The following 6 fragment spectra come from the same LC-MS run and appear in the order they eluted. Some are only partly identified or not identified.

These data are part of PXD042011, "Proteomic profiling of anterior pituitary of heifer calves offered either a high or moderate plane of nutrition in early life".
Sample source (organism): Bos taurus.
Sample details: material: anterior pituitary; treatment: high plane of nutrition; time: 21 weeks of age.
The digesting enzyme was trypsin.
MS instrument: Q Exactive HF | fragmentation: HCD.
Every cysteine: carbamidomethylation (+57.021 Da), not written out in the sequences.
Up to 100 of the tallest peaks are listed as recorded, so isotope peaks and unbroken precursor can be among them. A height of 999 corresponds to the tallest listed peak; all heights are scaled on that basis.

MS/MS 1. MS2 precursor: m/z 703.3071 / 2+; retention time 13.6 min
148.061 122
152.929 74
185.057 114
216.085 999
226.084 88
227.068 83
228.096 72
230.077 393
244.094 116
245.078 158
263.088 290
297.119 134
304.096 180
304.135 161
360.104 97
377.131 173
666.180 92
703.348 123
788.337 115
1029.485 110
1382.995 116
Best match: ENADKTEQINDE [90%]
PTMs: none
Calculated monoisotopic mass: 1404.6005 Da
Explained intensity: 49%
Peaks accounted for:
y1	148.061
y2	263.088
y3	377.131
b2	244.094
b7	788.337
b9	1029.485
y2-H2O	245.078
y3-NH3	360.104
b2-H2O	226.084
b2-NH3	227.068
b3-H2O	297.119
internal ND	230.077

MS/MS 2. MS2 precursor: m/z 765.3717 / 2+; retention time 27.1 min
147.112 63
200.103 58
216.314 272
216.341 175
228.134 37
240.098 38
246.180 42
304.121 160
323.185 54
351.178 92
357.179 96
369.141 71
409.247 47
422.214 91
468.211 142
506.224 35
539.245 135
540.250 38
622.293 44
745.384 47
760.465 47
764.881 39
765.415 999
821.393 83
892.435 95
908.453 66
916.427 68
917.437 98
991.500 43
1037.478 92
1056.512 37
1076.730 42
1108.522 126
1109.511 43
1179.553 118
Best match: VGGHAAEYGAEALER [90%]
PTMs: none
Calculated monoisotopic mass: 1528.7270 Da
Explained intensity: 18%
Peaks accounted for:
y7	745.384
y8	908.453
y9	1037.478
y10	1108.522
y11	1179.553
b4	351.178
b5	422.214
b7	622.293

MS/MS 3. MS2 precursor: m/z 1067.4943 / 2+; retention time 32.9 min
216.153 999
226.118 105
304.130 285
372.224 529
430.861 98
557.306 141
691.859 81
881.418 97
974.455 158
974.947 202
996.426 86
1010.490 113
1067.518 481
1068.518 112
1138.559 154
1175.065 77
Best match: GEP[+15.9949]GPP[+15.9949]GPAGFAGPP[+15.9949]GADGQPGAK [30%]; or something unlisted [70%]
Peaks accounted for:
y4	372.224
y6	557.306
y11	1010.490
y13	1138.559
y22++	974.455
b11	996.426
internal QP	226.118

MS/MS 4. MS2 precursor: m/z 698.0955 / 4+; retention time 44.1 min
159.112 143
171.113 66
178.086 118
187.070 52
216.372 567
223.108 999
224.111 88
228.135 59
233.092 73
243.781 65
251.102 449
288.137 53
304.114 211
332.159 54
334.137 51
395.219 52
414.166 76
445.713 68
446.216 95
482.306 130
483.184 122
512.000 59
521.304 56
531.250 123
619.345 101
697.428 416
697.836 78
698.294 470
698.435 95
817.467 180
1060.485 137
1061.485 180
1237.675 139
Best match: SYYSVQTAEWQAHPVHSPHTPLPR as its M+1 isotope [60%]; or something unlisted [40%]
Peaks accounted for:
y4	482.306
y7	817.467
y11	1237.675
y11++	619.345
b2	251.102
b3	414.166
b2-H2O	233.092
b4-H2O	483.184
a2	223.108
internal VQ	228.135
a2 M+1	224.111

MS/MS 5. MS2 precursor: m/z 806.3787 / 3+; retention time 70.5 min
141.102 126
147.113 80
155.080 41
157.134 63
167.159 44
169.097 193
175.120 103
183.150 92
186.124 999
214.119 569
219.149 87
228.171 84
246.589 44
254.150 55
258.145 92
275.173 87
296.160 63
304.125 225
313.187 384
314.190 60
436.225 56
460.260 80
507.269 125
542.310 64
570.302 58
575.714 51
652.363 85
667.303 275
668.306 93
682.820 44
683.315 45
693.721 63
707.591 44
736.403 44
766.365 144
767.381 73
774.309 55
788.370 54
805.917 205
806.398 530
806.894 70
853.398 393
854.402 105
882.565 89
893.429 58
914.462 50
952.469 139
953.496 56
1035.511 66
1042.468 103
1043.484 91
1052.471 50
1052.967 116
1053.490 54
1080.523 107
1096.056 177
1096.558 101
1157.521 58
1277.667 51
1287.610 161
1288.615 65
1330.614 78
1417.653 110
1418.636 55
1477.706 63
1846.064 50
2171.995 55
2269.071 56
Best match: NVVFVDMGHSSYQVSVCAFNR as its M+1 isotope [99%]
PTMs: only the fixed ones
Calculated monoisotopic mass: 2415.1100 Da
Explained intensity: 49%
Peaks accounted for:
y1	175.120
y3	436.225
y4	507.269
y5	667.303
y6	766.365
y7	853.398
y8	952.469
y9	1080.523
y11	1330.614
y12	1417.653
y18++	1052.471
b2	214.119
b3	313.187
b4	460.260
b3-NH3	296.160
b7-NH3	788.370
a2	186.124
b3 M+1	314.190
y5 M+1	668.306
y7 M+1	854.402
y18++ M+1	1052.967

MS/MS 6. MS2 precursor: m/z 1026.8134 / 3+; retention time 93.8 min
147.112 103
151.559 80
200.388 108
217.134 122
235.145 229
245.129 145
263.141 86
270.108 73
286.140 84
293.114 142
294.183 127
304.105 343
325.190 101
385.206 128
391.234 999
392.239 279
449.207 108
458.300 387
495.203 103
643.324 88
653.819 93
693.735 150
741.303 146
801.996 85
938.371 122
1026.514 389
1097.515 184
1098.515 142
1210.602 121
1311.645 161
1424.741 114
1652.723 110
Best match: TDCHAGVGGTIYEYGALTIDGEEYIPFK as its M+2 isotope [90%]
PTMs: only the fixed ones
Calculated monoisotopic mass: 3075.4172 Da
Explained intensity: 55%
Peaks accounted for:
y1	147.112
y2	294.183
y3	391.234
y9	1097.515
y10	1210.602
y11	1311.645
y12	1424.741
b5++	293.114
b7	741.303
b16	1652.723
b10-H2O	938.371
internal PF-CO	217.134
internal PF	245.129
internal IDG	286.140
y3 M+1	392.239
y9 M+1	1098.515